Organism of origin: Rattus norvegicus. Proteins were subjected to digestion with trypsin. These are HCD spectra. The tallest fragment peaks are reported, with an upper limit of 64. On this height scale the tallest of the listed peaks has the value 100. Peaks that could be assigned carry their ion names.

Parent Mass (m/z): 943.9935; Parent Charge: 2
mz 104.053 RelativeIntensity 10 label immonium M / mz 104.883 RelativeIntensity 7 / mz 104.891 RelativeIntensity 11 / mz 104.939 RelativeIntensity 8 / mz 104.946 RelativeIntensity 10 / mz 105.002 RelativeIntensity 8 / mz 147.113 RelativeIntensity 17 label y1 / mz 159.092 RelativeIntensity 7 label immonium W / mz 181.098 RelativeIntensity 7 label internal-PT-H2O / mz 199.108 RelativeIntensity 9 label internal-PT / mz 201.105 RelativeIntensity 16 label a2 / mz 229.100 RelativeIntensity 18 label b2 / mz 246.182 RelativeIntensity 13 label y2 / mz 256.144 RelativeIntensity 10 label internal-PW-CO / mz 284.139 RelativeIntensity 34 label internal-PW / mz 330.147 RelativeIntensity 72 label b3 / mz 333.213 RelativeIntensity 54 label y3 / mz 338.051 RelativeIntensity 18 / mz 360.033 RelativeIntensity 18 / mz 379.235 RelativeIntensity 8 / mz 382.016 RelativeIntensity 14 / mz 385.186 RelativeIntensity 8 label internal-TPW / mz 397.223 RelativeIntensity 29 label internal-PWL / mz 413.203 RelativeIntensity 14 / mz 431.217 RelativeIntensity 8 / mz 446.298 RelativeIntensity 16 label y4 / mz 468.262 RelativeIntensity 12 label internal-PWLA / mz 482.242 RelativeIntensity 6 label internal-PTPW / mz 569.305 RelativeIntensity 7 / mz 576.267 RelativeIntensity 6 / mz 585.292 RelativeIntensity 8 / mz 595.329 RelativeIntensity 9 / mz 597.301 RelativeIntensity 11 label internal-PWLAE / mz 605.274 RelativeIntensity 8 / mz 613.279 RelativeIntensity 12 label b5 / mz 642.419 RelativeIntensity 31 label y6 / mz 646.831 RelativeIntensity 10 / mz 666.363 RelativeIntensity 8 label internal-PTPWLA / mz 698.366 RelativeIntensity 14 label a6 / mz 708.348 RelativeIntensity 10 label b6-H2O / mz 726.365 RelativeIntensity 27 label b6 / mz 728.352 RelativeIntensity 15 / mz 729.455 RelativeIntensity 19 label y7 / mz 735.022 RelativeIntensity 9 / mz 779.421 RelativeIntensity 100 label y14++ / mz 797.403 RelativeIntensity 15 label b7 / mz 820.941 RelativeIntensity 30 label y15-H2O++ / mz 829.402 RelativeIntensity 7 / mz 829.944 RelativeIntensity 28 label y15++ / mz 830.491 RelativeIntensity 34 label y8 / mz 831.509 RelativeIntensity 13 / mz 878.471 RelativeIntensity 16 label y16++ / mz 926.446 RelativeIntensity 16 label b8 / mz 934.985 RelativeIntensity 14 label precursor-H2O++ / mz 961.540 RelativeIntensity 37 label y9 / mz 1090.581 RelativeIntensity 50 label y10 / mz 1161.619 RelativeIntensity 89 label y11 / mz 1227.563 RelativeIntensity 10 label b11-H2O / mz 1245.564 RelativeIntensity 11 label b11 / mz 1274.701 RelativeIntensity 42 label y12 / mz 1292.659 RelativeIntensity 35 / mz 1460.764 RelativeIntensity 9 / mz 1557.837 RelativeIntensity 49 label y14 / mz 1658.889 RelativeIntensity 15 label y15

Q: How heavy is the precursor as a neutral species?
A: Taking the proton mass 1.00728 off the m/z and then multiplying by 2 gives 1885.972 Da.

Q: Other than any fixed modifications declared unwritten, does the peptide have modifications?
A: No, none to report.

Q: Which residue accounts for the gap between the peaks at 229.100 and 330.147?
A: The gap amounts to 101.047; the matching residue is threonine (T) at residue mass 101.048.

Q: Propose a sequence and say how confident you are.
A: MPTPWLAEMTSPVISVK, high

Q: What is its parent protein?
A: Coxsackievirus and adenovirus receptor homolog (Cxadr, Q9R066), residues 184 to 200.

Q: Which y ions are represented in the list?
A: y1, y2, y3, y4, y6, y7, y8, y9, y10, y11, y12, y14, y15 and y16.

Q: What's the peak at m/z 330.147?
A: m/z 330.147 represents b3, namely the first 3 residues (MPT), charge 1+.

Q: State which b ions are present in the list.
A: b2, b3, b5, b6, b7, b8 and b11.